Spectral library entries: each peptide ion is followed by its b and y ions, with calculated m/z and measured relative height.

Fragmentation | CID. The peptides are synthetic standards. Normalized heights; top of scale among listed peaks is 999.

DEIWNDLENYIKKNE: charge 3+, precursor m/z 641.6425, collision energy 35
(839.93,629)(y13++)  (783.38,999)(y12++)  (690.34,220)(y11++)  (633.32,20)(y10++)  (575.81,20)(y9++)  (544.24,20)(b4)  (519.27,20)(y8++)  (358.16,60)(b3)  (245.08,120)(b2)

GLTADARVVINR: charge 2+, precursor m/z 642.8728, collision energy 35
(1110.63,130)(b11)  (1013.59,20)(y9)  (996.58,120)(b10)  (942.55,10)(y8)  (883.50,120)(b9)  (784.43,30)(b8)  (685.36,40)(b7)  (614.36,20)(y11++)  (600.38,120)(y5)  (557.82,20)(y10++)
(529.26,30)(b6)  (507.30,20)(y9++)  (501.31,70)(y4)  (471.78,30)(y8++)  (414.26,999)(y7++)  (402.25,70)(y3)  (289.16,20)(y2)  (272.16,40)(b3)

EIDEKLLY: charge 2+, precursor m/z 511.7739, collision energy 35
(893.50,15)(y7)  (841.47,447)(b7)  (780.41,418)(y6)  (728.38,104)(b6)  (665.39,104)(y5)  (615.30,45)(b5)  (536.34,179)(y4)  (487.20,45)(b4)  (447.25,15)(y7++)  (421.24,253)(b7++)
(408.25,60)(y3)  (390.71,104)(y6++)  (364.69,45)(b6++)  (295.17,283)(y2)  (268.68,30)(y4++)  (243.13,209)(b2)  (182.08,999)(y1)

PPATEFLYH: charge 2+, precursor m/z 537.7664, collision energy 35
(977.47,340)(y8)  (919.46,949)(b8)  (880.42,210)(y7)  (809.38,220)(y6)  (756.39,360)(b7)  (708.34,80)(y5)  (643.31,130)(b6)  (579.29,170)(y4)  (496.24,190)(b5)  (489.24,999)(y8++)
(432.22,70)(y3)  (367.20,90)(b4)  (319.14,320)(y2)  (266.15,90)(b3)  (195.11,40)(b2)  (156.08,360)(y1)

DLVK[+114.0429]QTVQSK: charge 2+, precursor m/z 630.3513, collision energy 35
(1113.59,70)(b9)  (1031.58,90)(y8)  (1026.56,200)(b8)  (932.52,579)(y7)  (898.50,180)(b7)  (799.43,80)(b6)  (698.38,100)(b5)  (690.38,649)(y6)  (572.84,829)(y9++)  (570.32,180)(b4)
(562.32,370)(y5)  (516.30,999)(y8++)  (466.76,519)(y7++)  (461.27,200)(y4)  (449.75,30)(b7++)  (362.20,190)(y3)  (345.69,130)(y6++)  (328.19,140)(b3)  (234.14,150)(y2)  (229.12,200)(b2)

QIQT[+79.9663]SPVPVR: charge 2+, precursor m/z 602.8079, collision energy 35
(1030.50,10)(b9)  (963.47,40)(y8)  (835.41,90)(y7)  (834.38,140)(b7)  (654.39,110)(y6)  (638.25,30)(b5)  (567.36,440)(y5)  (551.22,20)(b4)  (538.78,60)(y9++)  (482.24,50)(y8++)
(470.31,60)(y4)  (371.24,999)(y3)  (370.21,20)(b3)  (327.70,10)(y6++)  (284.18,10)(y5++)  (274.19,10)(y2)  (242.15,30)(b2)  (175.12,50)(y1)

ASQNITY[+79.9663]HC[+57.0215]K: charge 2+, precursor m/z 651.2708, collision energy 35
(1155.43,50)(b9)  (1015.41,280)(y7)  (995.40,80)(b8)  (901.36,220)(y6)  (858.34,30)(b7)  (788.28,999)(y5)  (687.23,210)(y4)  (615.75,80)(y9++)  (615.31,210)(b6)  (578.22,20)(b9++)
(572.24,50)(y8++)  (514.26,190)(b5)  (508.21,60)(y7++)  (498.20,10)(b8++)  (451.19,20)(y6++)  (444.20,120)(y3)  (401.18,140)(b4)  (307.14,80)(y2)  (287.14,10)(b3)